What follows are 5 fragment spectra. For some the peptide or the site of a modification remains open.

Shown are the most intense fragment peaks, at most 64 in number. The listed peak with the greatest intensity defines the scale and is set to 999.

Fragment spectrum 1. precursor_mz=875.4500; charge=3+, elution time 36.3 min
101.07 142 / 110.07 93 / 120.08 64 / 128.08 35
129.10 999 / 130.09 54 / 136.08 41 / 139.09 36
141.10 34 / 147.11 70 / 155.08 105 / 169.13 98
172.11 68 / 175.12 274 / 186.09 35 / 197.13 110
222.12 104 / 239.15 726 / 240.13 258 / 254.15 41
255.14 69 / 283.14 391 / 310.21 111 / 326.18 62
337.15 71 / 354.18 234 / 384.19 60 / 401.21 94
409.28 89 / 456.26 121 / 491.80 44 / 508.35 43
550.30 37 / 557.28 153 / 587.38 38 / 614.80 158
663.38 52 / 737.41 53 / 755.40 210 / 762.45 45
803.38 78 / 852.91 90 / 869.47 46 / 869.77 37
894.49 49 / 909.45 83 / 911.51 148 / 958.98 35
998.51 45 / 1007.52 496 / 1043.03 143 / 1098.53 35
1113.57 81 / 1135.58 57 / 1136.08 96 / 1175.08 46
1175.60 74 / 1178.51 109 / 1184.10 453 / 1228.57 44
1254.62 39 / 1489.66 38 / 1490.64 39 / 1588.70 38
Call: QKPGQAPVLVVYDDSDRPSGIPER at M+1 - 55%; alternatively Q(deam)KPGQAPVLVVYDDSDRPSGIPER - 35%
Protein match: Immunoglobulin lambda variable 3-21 (IGLV3-21, P80748); Taxon: Homo sapiens
Fragment annotation (best match):
101.07 142 <a(1)> / 110.07 93 <none> / 120.08 64 <b(2)-H2O 2+> / 128.08 35 <none>
129.10 999 <none> / 130.09 54 <none> / 136.08 41 <imm(Y)> / 139.09 36 <none>
141.10 34 <none> / 147.11 70 <none> / 155.08 105 <internal PG> / 169.13 98 <internal PV-CO>
172.11 68 <none> / 175.12 274 <y(1)> / 186.09 35 <internal GQ> / 197.13 110 <internal PV>
222.12 104 <none> / 239.15 726 <b(2)-H2O> / 240.13 258 <b(2)-NH3> / 254.15 41 <none>
255.14 69 <none> / 283.14 391 <internal PGQ> / 310.21 111 <internal PVL> / 326.18 62 <none>
337.15 71 <none> / 354.18 234 <internal PGQA> / 384.19 60 <y(3)-NH3> / 401.21 94 <y(3)>
409.28 89 <internal PVLV> / 456.26 121 <y(8) 2+> / 491.80 44 <none> / 508.35 43 <internal PVLVV>
550.30 37 <internal PGQAPV> / 557.28 153 <y(10) 2+> / 587.38 38 <none> / 614.80 158 <y(11) 2+>
663.38 52 <none> / 737.41 53 <none> / 755.40 210 <y(7)> / 762.45 45 <none>
803.38 78 <y(14) 2+> / 852.91 90 <y(15) 2+> / 869.47 46 <none> / 869.77 37 <none>
894.49 49 <y(8)-NH3> / 909.45 83 <y(16) 2+> / 911.51 148 <y(8)> / 958.98 35 <y(17) 2+>
998.51 45 <y(18)-H2O 2+> / 1007.52 496 <y(18) 2+> / 1043.03 143 <y(19) 2+> / 1098.53 35 <none>
1113.57 81 <y(10)> / 1135.58 57 <y(21) 2+> / 1136.08 96 <y(21) 2+ isotope> / 1175.08 46 <y(22)-H2O 2+>
1175.60 74 <y(22)-NH3 2+> / 1178.51 109 <none> / 1184.10 453 <y(22) 2+> / 1228.57 44 <none>
1254.62 39 <none> / 1489.66 38 <y(13)-NH3> / 1490.64 39 <none> / 1588.70 38 <none>

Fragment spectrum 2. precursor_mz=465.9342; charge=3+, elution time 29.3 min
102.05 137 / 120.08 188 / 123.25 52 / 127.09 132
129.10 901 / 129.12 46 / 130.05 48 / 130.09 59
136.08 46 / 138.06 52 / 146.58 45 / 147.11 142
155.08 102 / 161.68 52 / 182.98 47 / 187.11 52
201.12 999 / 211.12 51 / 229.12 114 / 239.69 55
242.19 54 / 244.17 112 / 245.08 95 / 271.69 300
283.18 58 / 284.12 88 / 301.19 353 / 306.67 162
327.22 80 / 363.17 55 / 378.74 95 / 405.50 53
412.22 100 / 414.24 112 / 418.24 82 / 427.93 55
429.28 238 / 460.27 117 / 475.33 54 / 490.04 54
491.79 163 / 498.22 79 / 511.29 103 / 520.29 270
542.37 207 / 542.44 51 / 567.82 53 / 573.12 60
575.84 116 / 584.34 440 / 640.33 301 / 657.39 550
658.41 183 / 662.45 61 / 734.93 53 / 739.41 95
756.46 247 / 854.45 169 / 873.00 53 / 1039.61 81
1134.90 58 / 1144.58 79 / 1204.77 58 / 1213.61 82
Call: DLKGPEVDIKGPK - 50%; alternatively DLKGPEVDLKGPK - 50%
Mass alone cannot separate the I and L versions.
Fragment annotation (best match):
102.05 137 <imm(E)> / 120.08 188 <none> / 123.25 52 <none> / 127.09 132 <internal GP-CO>
129.10 901 <y(1)-H2O> / 129.12 46 <none> / 130.05 48 <none> / 130.09 59 <y(1)-NH3>
136.08 46 <none> / 138.06 52 <none> / 146.58 45 <none> / 147.11 142 <y(1)>
155.08 102 <internal GP> / 161.68 52 <none> / 182.98 47 <none> / 187.11 52 <none>
201.12 999 <a(2)> / 211.12 51 <none> / 229.12 114 <b(2)> / 239.69 55 <none>
242.19 54 <internal LK> / 244.17 112 <y(2)> / 245.08 95 <none> / 271.69 300 <y(5) 2+>
283.18 58 <y(3)-H2O> / 284.12 88 <internal GPE> / 301.19 353 <y(3)> / 306.67 162 <none>
327.22 80 <none> / 363.17 55 <none> / 378.74 95 <y(7) 2+> / 405.50 53 <none>
412.22 100 <internal KGPE> / 414.24 112 <b(4)> / 418.24 82 <none> / 427.93 55 <none>
429.28 238 <y(4)> / 460.27 117 <none> / 475.33 54 <none> / 490.04 54 <none>
491.79 163 <y(9) 2+> / 498.22 79 <none> / 511.29 103 <b(5)> / 520.29 270 <y(10) 2+>
542.37 207 <y(5)> / 542.44 51 <none> / 567.82 53 <none> / 573.12 60 <none>
575.84 116 <y(11)-NH3 2+> / 584.34 440 <y(11) 2+> / 640.33 301 <b(6)> / 657.39 550 <y(6)>
658.41 183 <none> / 662.45 61 <none> / 734.93 53 <none> / 739.41 95 <b(7)>
756.46 247 <y(7)> / 854.45 169 <none> / 873.00 53 <none> / 1039.61 81 <none>
1134.90 58 <none> / 1144.58 79 <none> / 1204.77 58 <none> / 1213.61 82 <none>

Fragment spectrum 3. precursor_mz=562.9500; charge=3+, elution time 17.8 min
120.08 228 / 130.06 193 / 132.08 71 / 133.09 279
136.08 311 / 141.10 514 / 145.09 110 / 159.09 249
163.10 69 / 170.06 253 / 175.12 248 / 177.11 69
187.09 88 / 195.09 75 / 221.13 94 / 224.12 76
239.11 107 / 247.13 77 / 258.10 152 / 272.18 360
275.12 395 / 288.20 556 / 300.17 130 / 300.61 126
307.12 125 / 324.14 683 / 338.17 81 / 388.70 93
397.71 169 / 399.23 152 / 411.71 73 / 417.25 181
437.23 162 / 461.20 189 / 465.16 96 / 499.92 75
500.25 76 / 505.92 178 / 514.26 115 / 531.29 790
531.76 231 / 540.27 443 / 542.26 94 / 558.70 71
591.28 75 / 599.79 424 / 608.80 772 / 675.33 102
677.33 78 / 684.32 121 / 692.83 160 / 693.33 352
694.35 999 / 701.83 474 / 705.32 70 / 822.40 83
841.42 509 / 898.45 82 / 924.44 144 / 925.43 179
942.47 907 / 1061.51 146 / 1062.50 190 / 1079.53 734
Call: (carb)-KIWHHTFYNELR - 90%
Elemental formula: C79H111N23O19; Calculated monoisotopic mass: 1685.8427 Da; Precursor mass error: -8.6 ppm
Fragment annotation:
120.08 228 <imm(F)> / 130.06 193 <none> / 132.08 71 <none> / 133.09 279 <none>
136.08 311 <imm(Y)> / 141.10 514 <none> / 145.09 110 <none> / 159.09 249 <imm(W)>
163.10 69 <none> / 170.06 253 <none> / 175.12 248 <y(1)> / 177.11 69 <none>
187.09 88 <none> / 195.09 75 <none> / 221.13 94 <none> / 224.12 76 <none>
239.11 107 <internal HT> / 247.13 77 <internal HH-CO> / 258.10 152 <none> / 272.18 360 <internal IW-CO>
275.12 395 <internal HH> / 288.20 556 <y(2)> / 300.17 130 <internal IW> / 300.61 126 <none>
307.12 125 <none> / 324.14 683 <internal WH> / 338.17 81 <none> / 388.70 93 <none>
397.71 169 <none> / 399.23 152 <y(3)-H2O> / 411.71 73 <none> / 417.25 181 <y(3)>
437.23 162 <internal IWH> / 461.20 189 <internal WHH> / 465.16 96 <none> / 499.92 75 <none>
500.25 76 <none> / 505.92 178 <y(11) 3+> / 514.26 115 <y(4)-NH3> / 531.29 790 <y(4)>
531.76 231 <none> / 540.27 443 <y(8) 2+> / 542.26 94 <none> / 558.70 71 <none>
591.28 75 <none> / 599.79 424 <y(9)-H2O 2+> / 608.80 772 <y(9) 2+> / 675.33 102 <none>
677.33 78 <y(5)-NH3> / 684.32 121 <none> / 692.83 160 <y(10)-H2O 2+> / 693.33 352 <y(10)-NH3 2+>
694.35 999 <y(5)> / 701.83 474 <y(10) 2+> / 705.32 70 <none> / 822.40 83 <none>
841.42 509 <y(6)> / 898.45 82 <none> / 924.44 144 <none> / 925.43 179 <y(7)-NH3>
942.47 907 <y(7)> / 1061.51 146 <y(8)-H2O> / 1062.50 190 <y(8)-NH3> / 1079.53 734 <y(8)>

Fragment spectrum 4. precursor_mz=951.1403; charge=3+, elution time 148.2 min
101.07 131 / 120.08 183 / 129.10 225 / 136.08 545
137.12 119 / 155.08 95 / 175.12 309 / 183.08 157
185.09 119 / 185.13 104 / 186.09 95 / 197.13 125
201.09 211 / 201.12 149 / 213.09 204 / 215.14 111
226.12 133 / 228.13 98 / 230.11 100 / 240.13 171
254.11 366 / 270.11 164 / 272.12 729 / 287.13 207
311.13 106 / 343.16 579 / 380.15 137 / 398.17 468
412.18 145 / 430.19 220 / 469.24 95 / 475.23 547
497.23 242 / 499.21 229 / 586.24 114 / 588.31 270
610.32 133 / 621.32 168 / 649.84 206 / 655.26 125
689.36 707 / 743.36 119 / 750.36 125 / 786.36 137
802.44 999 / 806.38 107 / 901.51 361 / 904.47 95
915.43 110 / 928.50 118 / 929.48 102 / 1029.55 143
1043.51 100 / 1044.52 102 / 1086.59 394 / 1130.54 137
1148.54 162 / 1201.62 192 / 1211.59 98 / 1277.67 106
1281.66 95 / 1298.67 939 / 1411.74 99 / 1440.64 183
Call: ATVASSSSLEKSYELPDGQVITIGNER - 90%
Elemental formula: C121H199N33O46; Calculated monoisotopic mass: 2850.4247 Da; Precursor mass error: -9.0 ppm; Protein match: POTE ankyrin domain family member F (POTEF, A5A3E0); Taxon: Homo sapiens
Fragment annotation:
101.07 131 <imm(Q)> / 120.08 183 <none> / 129.10 225 <none> / 136.08 545 <imm(Y)>
137.12 119 <none> / 155.08 95 <b(2)-H2O> / 175.12 309 <y(1)> / 183.08 157 <none>
185.09 119 <internal PD-CO> / 185.13 104 <none> / 186.09 95 <internal GQ> / 197.13 125 <internal IT-H2O>
201.09 211 <none> / 201.12 149 <internal TV> / 213.09 204 <internal PD> / 215.14 111 <internal IT>
226.12 133 <none> / 228.13 98 <internal QV> / 230.11 100 <none> / 240.13 171 <none>
254.11 366 <none> / 270.11 164 <internal PDG> / 272.12 729 <none> / 287.13 207 <y(2)-NH3>
311.13 106 <none> / 343.16 579 <none> / 380.15 137 <none> / 398.17 468 <internal PDGQ>
412.18 145 <none> / 430.19 220 <none> / 469.24 95 <none> / 475.23 547 <y(4)>
497.23 242 <internal PDGQV> / 499.21 229 <none> / 586.24 114 <none> / 588.31 270 <y(5)>
610.32 133 <internal PDGQVI> / 621.32 168 <none> / 649.84 206 <y(12) 2+> / 655.26 125 <none>
689.36 707 <y(6)> / 743.36 119 <none> / 750.36 125 <none> / 786.36 137 <none>
802.44 999 <y(7)> / 806.38 107 <none> / 901.51 361 <y(8)> / 904.47 95 <none>
915.43 110 <b(10)-H2O> / 928.50 118 <none> / 929.48 102 <none> / 1029.55 143 <none>
1043.51 100 <none> / 1044.52 102 <b(11)-NH3> / 1086.59 394 <y(10)> / 1130.54 137 <none>
1148.54 162 <none> / 1201.62 192 <y(11)> / 1211.59 98 <none> / 1277.67 106 <none>
1281.66 95 <none> / 1298.67 939 <y(12)> / 1411.74 99 <y(13)> / 1440.64 183 <none>

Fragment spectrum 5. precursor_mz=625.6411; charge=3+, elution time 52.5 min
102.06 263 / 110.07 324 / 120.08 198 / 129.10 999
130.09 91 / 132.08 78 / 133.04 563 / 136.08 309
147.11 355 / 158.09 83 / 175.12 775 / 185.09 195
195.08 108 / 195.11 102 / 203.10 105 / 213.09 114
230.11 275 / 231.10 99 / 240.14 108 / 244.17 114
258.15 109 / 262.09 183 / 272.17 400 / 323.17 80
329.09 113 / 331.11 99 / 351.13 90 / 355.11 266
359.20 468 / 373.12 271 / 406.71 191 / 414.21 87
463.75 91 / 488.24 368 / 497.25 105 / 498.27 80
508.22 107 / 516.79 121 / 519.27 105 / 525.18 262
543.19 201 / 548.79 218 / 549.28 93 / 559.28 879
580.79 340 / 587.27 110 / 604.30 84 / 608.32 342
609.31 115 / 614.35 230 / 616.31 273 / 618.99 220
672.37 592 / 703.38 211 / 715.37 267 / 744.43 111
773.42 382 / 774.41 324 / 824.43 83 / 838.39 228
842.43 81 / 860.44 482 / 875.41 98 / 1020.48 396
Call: (ac)-PDITRETC(cam)STLAESPR - 90%
Elemental formula: C76H127N23O30S; Calculated monoisotopic mass: 1873.8840 Da; Precursor mass error: +9.3 ppm; Protein match: Enhancer of mRNA-decapping protein 4 (EDC4, Q6P2E9); Taxon: Homo sapiens
Fragment annotation:
102.06 263 <imm(E)> / 110.07 324 <none> / 120.08 198 <none> / 129.10 999 <none>
130.09 91 <none> / 132.08 78 <none> / 133.04 563 <imm(C(cam))> / 136.08 309 <none>
147.11 355 <none> / 158.09 83 <y(1)-NH3> / 175.12 775 <y(1)> / 185.09 195 <none>
195.08 108 <none> / 195.11 102 <none> / 203.10 105 <none> / 213.09 114 <none>
230.11 275 <none> / 231.10 99 <none> / 240.14 108 <none> / 244.17 114 <none>
258.15 109 <none> / 262.09 183 <none> / 272.17 400 <y(2)> / 323.17 80 <none>
329.09 113 <none> / 331.11 99 <none> / 351.13 90 <none> / 355.11 266 <none>
359.20 468 <y(3)> / 373.12 271 <none> / 406.71 191 <none> / 414.21 87 <none>
463.75 91 <none> / 488.24 368 <y(4)> / 497.25 105 <none> / 498.27 80 <none>
508.22 107 <none> / 516.79 121 <none> / 519.27 105 <none> / 525.18 262 <none>
543.19 201 <none> / 548.79 218 <none> / 549.28 93 <none> / 559.28 879 <y(5)>
580.79 340 <none> / 587.27 110 <none> / 604.30 84 <none> / 608.32 342 <none>
609.31 115 <none> / 614.35 230 <none> / 616.31 273 <none> / 618.99 220 <none>
672.37 592 <y(6)> / 703.38 211 <none> / 715.37 267 <none> / 744.43 111 <none>
773.42 382 <y(7)> / 774.41 324 <none> / 824.43 83 <none> / 838.39 228 <b(7)-NH3>
842.43 81 <none> / 860.44 482 <y(8)> / 875.41 98 <none> / 1020.48 396 <y(9)>

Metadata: The biological material was derived from Homo sapiens. Fragmented using HCD.